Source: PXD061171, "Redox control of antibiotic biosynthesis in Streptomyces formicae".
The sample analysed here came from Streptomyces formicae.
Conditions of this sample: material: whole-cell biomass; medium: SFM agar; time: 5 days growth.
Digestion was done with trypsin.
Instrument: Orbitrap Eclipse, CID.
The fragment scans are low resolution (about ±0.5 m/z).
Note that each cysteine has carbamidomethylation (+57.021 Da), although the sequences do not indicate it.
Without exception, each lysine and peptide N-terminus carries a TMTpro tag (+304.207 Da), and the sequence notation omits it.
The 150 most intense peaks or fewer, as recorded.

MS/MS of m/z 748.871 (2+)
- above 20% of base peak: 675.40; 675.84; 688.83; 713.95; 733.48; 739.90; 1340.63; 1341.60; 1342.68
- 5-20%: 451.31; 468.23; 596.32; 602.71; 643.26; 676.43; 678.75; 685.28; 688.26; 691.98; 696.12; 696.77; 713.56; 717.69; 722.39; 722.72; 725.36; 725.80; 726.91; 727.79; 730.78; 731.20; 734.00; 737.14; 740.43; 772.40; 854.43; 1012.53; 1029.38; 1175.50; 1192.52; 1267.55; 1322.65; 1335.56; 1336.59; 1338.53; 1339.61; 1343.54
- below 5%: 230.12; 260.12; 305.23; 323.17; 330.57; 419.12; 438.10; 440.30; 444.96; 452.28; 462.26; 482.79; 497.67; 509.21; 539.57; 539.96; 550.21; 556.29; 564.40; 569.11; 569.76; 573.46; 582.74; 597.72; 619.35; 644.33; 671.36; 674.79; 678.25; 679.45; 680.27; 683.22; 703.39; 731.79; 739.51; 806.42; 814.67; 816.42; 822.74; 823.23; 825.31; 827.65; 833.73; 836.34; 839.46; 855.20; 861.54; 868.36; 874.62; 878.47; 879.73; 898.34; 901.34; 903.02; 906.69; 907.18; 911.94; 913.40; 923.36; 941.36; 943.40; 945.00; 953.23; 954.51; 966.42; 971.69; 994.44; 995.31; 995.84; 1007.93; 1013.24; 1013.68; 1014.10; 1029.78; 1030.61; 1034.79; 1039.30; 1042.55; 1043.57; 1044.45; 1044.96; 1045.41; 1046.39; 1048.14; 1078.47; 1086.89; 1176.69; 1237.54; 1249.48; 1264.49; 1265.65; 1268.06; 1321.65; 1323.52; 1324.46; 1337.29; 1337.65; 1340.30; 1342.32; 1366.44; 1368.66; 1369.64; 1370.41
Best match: YQEESAYFR (99%)
PTMs: only the fixed ones
Monoisotopic mass: 1495.7268 Da
Share of listed intensity explained: 20%
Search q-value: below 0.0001
Protein: Alpha-1,2-mannosidase (KY5_6162c, A0A291QH95)
Protein's organism: Streptomyces formicae
Observed mass: 1495.727 Da
Fragment assignments: 643.26 y5; 772.40 y6 +E; 901.34 y7 +E; 1029.38 y8 +Q; 468.23 b1 +Y; 596.32 b2 +Q; 725.36 b3 +E; 854.43 b4 +E; 941.36 b5 +S; 1012.53 b6 +A; 1175.50 b7 +Y; 1322.65 b8 +F; 994.44 b6-H2O; 440.30 a1; 913.40 a5; 739.90 precursor-H2O^2; 644.33 y5 13C; 1176.69 b7 13C; 1323.52 b8 13C